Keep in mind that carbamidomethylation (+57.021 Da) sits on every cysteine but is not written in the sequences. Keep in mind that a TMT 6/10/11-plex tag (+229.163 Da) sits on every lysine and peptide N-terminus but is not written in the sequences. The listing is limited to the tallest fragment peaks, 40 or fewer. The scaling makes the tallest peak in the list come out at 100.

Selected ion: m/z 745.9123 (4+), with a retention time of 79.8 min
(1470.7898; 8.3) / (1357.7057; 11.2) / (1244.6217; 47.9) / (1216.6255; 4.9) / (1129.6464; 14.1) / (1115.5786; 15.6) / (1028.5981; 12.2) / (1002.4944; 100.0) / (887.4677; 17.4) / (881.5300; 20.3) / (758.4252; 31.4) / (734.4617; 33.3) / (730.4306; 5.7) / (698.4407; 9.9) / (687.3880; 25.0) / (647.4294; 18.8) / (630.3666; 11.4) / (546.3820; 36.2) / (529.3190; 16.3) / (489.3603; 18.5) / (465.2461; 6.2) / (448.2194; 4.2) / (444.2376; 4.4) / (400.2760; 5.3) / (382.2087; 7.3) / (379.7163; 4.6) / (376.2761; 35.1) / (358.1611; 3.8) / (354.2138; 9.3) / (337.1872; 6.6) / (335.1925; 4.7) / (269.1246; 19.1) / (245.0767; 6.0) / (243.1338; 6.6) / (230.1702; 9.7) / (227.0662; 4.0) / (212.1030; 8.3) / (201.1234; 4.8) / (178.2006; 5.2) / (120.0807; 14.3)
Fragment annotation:
| m/z | ion |
|---|---|
| 376.28 | y_1 |
| 489.36 | y_2 |
| 546.38 | y_3 |
| 647.43 | y_4 |
| 734.46 | y_5 |
| 881.53 | y_6 |
| 1028.60 | y_7 |
| 1129.65 | y_8 |
| 400.28 | b_2 |
| 529.32 | b_3 |
| 630.37 | b_4 |
| 687.39 | b_5 |
| 758.43 | b_6 |
| 887.47 | b_7 |
| 1002.49 | b_8 |
| 1115.58 | b_9 |
| 1244.62 | b_10 |
| 1357.71 | b_11 |
| 1470.79 | b_12 |
| 730.43 | a_6 |
| 1216.63 | a_10 |
| 212.10 | int(PN) |
| 227.07 | int(ED-H2O) |
| 243.13 | int(IE) |
| 245.08 | int(ED) |
| 269.12 | int(PNG) |
| 358.16 | int(EDL) |
| 382.21 | int(LPNG) |
| 120.08 | Imm-F |
| 230.17 | cleaved tag |
Candidate peptides:
* GIETGAEDLEILPNGLTFFSTGLK: almost certain, 99%
Chemical formula: C130[13C]8H220N28[15N]2O42; Intensity explained: 90%; Cleavages seen: 19 of 23; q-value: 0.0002; Protein: Serum paraoxonase/arylesterase 1 (Pon1, P52430); Position in protein: 47-70; Measured neutral mass: 2979.620 Da; Order taken from the database: G1-I2, P13-L16

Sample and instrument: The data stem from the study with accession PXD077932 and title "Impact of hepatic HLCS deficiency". The sample was obtained from Mus musculus. Cleavage enzyme: trypsin. Spectra were recorded on Orbitrap Fusion Lumos using HCD fragmentation.